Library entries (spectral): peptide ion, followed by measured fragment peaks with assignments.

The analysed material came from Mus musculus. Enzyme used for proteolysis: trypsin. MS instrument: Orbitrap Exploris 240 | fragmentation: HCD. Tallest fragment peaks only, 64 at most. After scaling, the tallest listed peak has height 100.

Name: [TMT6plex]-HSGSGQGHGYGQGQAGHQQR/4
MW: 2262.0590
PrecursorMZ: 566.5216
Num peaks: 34
110.071 100 immonium H
118.742 17
136.076 17 immonium Y
186.088 29 int GQ
195.087 25 int GH
227.596 28
230.171 18 cleaved tag
294.862 15
313.161 40 y5(2+)
316.941 20
367.229 28 b1
390.861 23
420.713 23 b7(2+)
431.236 54 y3
475.244 22
517.751 52 b9(2+)
562.514 21
568.296 39 y4
625.314 91 y5
627.795 40 b11(2+)
636.306 28
696.353 67 y6
712.331 22 y13(2+)
720.332 20 b13(2+)
742.874 16
783.394 21 b6
831.019 17
840.418 34 b7
881.432 26 y8
942.606 18
1087.908 16
1117.739 19
1131.618 17
2203.479 26
Certainty: 99%

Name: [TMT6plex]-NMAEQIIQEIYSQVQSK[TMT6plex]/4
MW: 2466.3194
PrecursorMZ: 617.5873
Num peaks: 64
136.075 31 immonium Y
171.076 3
183.113 4
215.139 4 int EI-CO
216.098 11 int SQ
223.108 3
227.593 3
227.601 3
230.113 3 int EQ-CO
230.170 14 cleaved tag
232.157 5 y2(2+)
240.097 11 int EQ-H2O
241.081 6
242.150 14 int QI
243.133 5 int EI
249.159 4 int IY-CO
258.108 28 int EQ
273.649 5
277.155 3 int IY
287.181 8 y3-H2O(2+)
338.171 9
344.213 10 b1
353.182 5 int EQI-H2O
354.166 7
361.150 4 int YSQ-H2O
371.192 28 int EQI
376.275 29 y1
379.161 5 int YSQ
400.745 3 y5-H2O(2+)
402.200 10
447.259 3 a2
458.741 9
463.307 77 y2
473.328 3
475.254 24 b2
484.276 4 int EQII
515.282 15
518.296 4 a3
534.254 3 int QEIY
546.290 38 b3
573.355 9 y3-H2O
574.338 18 y3-NH3
591.365 71 y3
603.275 4
643.833 10
644.334 10
647.338 6 a4
675.333 42 b4
690.433 25 y4
692.359 9
699.461 3
775.395 13 a5
802.388 3
803.391 100 b5
818.492 6 y5
888.488 6
899.453 3 b6-NH3
905.524 16 y6
916.474 49 b6
1029.559 25 b7
1051.566 3 y7-NH3
1068.589 12 y7
1181.674 3 y8
1286.664 8 b9
Certainty: 99%

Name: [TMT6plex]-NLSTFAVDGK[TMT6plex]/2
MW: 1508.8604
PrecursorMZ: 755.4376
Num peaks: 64
110.071 56
120.081 24 immonium F
136.076 19
143.118 10
159.092 6
173.149 9
175.119 14
175.156 7
188.160 6
230.170 100 cleaved tag
273.212 6
301.207 6
316.217 6 a1
344.213 34 b1
376.275 36 y1
414.291 6
420.235 10
429.302 13 a2
433.297 74 y2
447.312 7
457.297 20 b2
485.283 7
489.360 5
491.303 5
492.265 7
505.317 5
530.277 7
534.345 8
544.329 20 b3
548.324 22 y3
560.362 6
590.371 7
593.328 6
609.359 6
627.367 6 b4-H2O
645.377 19 b4
647.392 13 y4
674.328 6
686.346 8
718.429 16 y5
746.433 6 precursor-H2O(2+)
746.928 11 precursor-NH3(2+)
753.408 5
764.452 8 a5
778.466 22
787.397 8
792.445 18 b5
813.455 5
861.426 7
863.482 26 b6
865.498 13 y6
889.422 18
962.551 14 b7
966.546 13 y7
982.510 7
1053.577 18 y8
1077.577 27 b8
1166.664 9 y9
1280.708 7
1336.738 5
1351.751 8
1352.745 13
1353.744 26
1354.749 36
Certainty: 99%